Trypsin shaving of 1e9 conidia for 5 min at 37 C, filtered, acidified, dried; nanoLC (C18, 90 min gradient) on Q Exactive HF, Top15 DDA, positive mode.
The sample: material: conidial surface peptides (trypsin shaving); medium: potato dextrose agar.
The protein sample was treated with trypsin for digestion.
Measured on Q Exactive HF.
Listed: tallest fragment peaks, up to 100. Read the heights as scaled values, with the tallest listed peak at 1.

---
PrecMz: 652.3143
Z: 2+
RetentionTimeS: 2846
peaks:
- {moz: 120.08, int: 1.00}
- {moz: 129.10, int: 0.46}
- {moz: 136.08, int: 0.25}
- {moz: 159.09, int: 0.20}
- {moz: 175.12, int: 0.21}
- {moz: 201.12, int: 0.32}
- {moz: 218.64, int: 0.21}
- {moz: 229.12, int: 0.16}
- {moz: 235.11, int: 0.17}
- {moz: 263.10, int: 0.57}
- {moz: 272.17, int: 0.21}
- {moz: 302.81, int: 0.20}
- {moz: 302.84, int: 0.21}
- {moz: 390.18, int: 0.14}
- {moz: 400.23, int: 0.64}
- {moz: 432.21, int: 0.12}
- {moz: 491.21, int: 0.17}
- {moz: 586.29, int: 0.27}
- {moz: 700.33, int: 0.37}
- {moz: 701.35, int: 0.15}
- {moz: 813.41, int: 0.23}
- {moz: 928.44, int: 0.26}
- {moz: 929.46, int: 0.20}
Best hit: FDIDINGEPAGR (99%)
Mods: none
Intensity explained: 65%
Cleavages seen: 7 of 11
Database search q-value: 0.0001
From protein: Peptidyl-prolyl cis-trans isomerase (ALT_2019, A0AAN4PEK9)
Position in protein: 7-18
Fragment ions: 175.12 = y1; 400.23 = y4; 586.29 = y6; 700.33 = y7; 813.41 = y8; 928.44 = y9; 263.10 = b2; 491.21 = b4; 235.11 = a2; 201.12 = int. DI-CO; 229.12 = int. DI; 120.08 = Imm-F